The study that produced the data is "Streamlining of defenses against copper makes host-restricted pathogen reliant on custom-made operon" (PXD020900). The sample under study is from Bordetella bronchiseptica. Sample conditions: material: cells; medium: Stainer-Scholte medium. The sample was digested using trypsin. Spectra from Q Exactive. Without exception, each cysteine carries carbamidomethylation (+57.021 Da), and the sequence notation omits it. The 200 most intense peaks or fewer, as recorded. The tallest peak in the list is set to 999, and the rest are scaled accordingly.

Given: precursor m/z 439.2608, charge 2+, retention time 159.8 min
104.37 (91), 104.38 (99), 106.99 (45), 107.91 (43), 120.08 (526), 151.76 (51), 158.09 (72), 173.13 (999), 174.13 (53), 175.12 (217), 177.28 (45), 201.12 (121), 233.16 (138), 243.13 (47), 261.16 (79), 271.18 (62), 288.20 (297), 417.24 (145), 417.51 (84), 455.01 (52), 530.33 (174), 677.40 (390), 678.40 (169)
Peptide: SLFLEIR
P(correct): 0.99
Molecular formula: C41H68N10O11 | Mass error: +0.2 ppm | Intensity explained: 87% | From protein: Peptide chain release factor 1 (prfA, Q7WQE9) | Organism: Bordetella bronchiseptica | Neutral mass: 876.507 Da | Residues the ladder does not order: S1-L2
Peak labels: immonium F at 120.08; y1-NH3 at 158.09; a2 at 173.13; a2 isotope at 174.13; y1 at 175.12; b2 at 201.12; int(LF-CO) at 233.16; int(LE) at 243.13; int(LF) at 261.16; y2-NH3 at 271.18; y2 at 288.20; y3 at 417.24; y4 at 530.33; y5 at 677.40; y5 isotope at 678.40